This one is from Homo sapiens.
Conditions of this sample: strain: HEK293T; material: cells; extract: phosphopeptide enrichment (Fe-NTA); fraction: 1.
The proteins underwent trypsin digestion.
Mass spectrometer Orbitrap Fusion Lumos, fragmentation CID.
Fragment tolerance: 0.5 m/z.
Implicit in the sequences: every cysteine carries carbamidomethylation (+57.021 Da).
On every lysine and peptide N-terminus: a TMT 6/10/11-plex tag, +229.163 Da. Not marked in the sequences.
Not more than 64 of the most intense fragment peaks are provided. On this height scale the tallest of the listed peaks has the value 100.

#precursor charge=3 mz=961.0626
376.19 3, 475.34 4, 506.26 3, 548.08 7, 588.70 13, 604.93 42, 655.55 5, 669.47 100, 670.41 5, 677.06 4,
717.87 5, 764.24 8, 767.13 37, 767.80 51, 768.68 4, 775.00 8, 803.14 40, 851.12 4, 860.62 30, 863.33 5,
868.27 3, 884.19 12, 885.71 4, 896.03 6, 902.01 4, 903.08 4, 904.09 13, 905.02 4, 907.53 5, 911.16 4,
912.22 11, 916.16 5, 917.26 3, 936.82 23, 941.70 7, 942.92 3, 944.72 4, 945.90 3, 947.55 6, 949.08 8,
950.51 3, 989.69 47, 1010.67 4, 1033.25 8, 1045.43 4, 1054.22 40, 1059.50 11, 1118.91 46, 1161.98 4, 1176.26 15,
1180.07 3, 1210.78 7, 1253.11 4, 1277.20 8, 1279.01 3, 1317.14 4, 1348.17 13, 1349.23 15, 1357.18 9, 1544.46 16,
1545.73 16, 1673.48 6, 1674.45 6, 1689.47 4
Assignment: FEEESKEPVADEEEEDS[Phospho]DDD
Confidence: high
Next best: none in contention
Chemical formula: C110[13C]8H176N23[15N]2O56P; Precursor mass error: +0.7 ppm; Explained intensity: 69%; Backbone bonds with an ion: 15 of 19; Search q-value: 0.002; Protein match: Methylosome subunit pICln (CLNS1A, P54105); Organism: Homo sapiens; Residues the ladder does not order: S5-K6, S17-D18
Peak labels: 506.26 b2 | 548.08 y5-H3PO4 | 604.93 b6^2+ | 669.47 b7^2+ | 677.06 y6-H3PO4 | 717.87 b8^2+ | 764.24 b4 | 767.80 b9^2+ | 775.00 y6 | 803.14 b10^2+ | 860.62 b11^2+ | 904.09 y7 | 905.02 y7 isotope | 989.69 b13^2+ | 1033.25 y8 | 1054.22 b14^2+ | 1059.50 y16^2+ | 1118.91 b15^2+ | 1176.26 b16^2+ | 1210.78 b17-H3PO4^2+ | 1253.11 y19^2+ | 1277.20 y10 | 1317.14 b18^2+ | 1348.17 y11 | 1349.23 y12-H3PO4 | 1544.46 y13 | 1673.48 y14 | 1674.45 y14 isotope